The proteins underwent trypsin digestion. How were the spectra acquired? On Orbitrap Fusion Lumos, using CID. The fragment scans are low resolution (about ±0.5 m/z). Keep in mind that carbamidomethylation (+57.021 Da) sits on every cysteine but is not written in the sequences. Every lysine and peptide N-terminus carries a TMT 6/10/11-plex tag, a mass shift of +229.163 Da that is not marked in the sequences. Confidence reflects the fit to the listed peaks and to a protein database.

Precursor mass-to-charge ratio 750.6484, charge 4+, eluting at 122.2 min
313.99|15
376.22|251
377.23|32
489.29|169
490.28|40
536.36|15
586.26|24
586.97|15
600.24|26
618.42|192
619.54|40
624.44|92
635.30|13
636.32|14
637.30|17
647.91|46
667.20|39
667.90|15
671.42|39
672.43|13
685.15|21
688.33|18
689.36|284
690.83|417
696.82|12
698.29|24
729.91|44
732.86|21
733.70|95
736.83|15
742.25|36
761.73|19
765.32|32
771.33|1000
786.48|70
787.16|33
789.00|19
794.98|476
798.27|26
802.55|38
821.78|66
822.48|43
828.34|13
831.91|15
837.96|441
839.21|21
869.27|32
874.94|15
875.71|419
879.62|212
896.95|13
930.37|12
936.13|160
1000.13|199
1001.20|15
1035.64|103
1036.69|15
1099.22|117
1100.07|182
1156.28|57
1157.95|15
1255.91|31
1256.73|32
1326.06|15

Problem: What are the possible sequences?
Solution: LEGDASDFHEQIADLQAQIAELK
Assignment confidence: firm

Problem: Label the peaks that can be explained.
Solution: 376.22 [y1], 377.23 [y1 iso1], 489.29 [y2], 490.28 [y2 iso1], 600.24 [y3-H2O], 618.42 [y3], 619.54 [y3 iso1], 671.42 [y4-H2O], 672.43 [y4-H2O iso1], 689.36 [y4], 729.91 [b11++], 733.70 [y17+++], 771.33 [y12++], 821.78 [b13++], 879.62 [b14++], 936.13 [b15++], 1000.13 [b16++], 1035.64 [b17++], 1099.22 [b18++ or y17++], 1156.28 [b19++]